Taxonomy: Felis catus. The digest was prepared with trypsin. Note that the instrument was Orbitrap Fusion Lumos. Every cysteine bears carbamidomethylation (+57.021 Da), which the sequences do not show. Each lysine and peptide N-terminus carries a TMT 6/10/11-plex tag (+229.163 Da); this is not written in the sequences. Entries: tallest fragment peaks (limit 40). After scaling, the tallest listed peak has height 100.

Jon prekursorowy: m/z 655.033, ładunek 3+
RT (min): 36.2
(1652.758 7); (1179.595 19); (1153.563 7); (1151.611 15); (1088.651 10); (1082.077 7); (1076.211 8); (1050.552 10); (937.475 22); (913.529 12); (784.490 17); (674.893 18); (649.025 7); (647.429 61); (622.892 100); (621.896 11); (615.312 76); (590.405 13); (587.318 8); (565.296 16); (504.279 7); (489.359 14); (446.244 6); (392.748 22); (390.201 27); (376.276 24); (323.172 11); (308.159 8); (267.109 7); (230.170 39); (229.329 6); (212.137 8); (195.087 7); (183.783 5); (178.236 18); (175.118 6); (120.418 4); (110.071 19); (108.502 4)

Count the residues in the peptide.
13 residues long.

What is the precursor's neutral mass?
From (m/z − 1.00728) × 3 we get 1962.077 Da.

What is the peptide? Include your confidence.
  CPQPPQIEHGTIK - high

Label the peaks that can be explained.
immonium H at 110.071, int. HG at 195.087, tag ion at 230.170, int. EH at 267.109, int. PQP at 323.172, y1 at 376.276, b1 at 390.201, y5^2+ at 392.748, y2 at 489.359, int. PPQIE at 565.296, a3 at 587.318, y3 at 590.405, b3 at 615.312, y4 at 647.429, p-H2O^3+ at 649.025, y10^2+ at 674.893, y5 at 784.490, y6 at 913.529, b6 at 937.475, b7 at 1050.552, a8 at 1151.611, b8 at 1179.595

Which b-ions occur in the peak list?
b1, b3, b6, b7 and b8.

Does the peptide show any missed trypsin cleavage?
No.

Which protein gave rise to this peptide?
Sushi domain-containing protein (CFH, A0ABI7ZF47), residues 869 to 881.

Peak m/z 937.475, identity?
m/z 937.475 is due to b6, that is, the first 6 residues (CPQPPQ), charge 1+.